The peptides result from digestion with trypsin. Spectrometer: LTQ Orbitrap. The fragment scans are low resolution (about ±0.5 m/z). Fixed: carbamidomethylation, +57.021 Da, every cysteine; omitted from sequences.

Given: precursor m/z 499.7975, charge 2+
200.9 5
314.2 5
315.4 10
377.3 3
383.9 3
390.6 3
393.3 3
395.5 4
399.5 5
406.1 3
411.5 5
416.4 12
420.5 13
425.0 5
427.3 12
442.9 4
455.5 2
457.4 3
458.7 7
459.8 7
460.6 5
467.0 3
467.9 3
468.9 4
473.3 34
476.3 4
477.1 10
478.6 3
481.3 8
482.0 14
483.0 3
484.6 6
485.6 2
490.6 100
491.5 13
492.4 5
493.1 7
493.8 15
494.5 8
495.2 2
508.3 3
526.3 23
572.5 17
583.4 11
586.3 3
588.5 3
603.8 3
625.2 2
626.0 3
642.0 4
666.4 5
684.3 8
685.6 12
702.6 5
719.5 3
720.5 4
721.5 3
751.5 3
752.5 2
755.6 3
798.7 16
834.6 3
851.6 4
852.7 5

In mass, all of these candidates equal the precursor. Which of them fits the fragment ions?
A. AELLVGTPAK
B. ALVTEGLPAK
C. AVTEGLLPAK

Select A (AELLVGTPAK). Matched b and y ion counts: 14 for A, 4 for B and 4 for C.

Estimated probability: 99%
Marked peaks: 314.2 (b(3)), 315.4 (y(3)), 416.4 (y(4)), 427.3 (b(4)), 473.3 (y(5)), 490.6 (precursor-H2O 2+), 526.3 (b(5)), 572.5 (y(6)), 583.4 (b(6)), 666.4 (b(7)-H2O), 685.6 (y(7)), 798.7 (y(8)), 834.6 (b(9)-H2O), 852.7 (b(9))